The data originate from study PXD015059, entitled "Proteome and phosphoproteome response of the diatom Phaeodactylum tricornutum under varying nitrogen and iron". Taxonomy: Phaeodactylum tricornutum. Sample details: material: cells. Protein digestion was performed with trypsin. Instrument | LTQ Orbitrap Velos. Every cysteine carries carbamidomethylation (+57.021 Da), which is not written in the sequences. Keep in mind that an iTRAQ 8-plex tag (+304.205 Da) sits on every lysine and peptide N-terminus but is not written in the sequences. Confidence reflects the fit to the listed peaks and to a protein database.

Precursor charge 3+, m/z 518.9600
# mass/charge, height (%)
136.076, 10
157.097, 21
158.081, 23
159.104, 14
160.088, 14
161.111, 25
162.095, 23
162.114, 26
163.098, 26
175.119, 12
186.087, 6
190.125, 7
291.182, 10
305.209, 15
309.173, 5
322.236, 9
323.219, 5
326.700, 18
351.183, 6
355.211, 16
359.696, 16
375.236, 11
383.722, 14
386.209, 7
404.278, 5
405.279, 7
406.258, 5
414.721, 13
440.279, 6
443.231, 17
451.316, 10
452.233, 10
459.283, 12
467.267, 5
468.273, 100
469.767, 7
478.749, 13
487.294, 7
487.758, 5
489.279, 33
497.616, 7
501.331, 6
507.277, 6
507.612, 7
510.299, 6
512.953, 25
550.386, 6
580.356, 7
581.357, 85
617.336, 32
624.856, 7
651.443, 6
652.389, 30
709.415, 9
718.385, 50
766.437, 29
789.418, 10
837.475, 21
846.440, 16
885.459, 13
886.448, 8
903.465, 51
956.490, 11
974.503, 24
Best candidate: YIAGGATQNSIR
Assignment confidence: 99%
Modifications: only the fixed ones | Formula: C60[13C]7H111N20[15N]O21 | Error: +7.3 ppm | Share of listed intensity explained: 64% | Backbone bonds with an ion: 10 of 11 | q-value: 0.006 | Neutral mass: 1553.858 Da | Cleavage: one end was not made by the enzyme | Stretches of unproven order: S10-I11
Explained peaks: b1 at 468.273, b2 at 581.357, y9 at 903.465, y6 at 718.385, y4 at 489.279, y5 at 617.336, b3 at 652.389, b5 at 766.437, precursor-H2O(3+) at 512.953, y10 at 974.503, b6 at 837.475, y9-H2O(2+) at 443.231, y6(2+) at 359.696, y8 at 846.440, y10-H2O(2+) at 478.749, y8-H2O(2+) at 414.721, y9-H2O at 885.459, y1 at 175.119, y3 at 375.236, y10-H2O at 956.490, y7 at 789.418, imm(Y) at 136.076, y9(2+) at 452.233, b4 at 709.415, y9-NH3 at 886.448, y7-H2O(2+) at 386.209, int AGG at 186.087, a1 at 440.279, y6-NH3(2+) at 351.183, y10(2+) at 487.758, y5(2+) at 309.173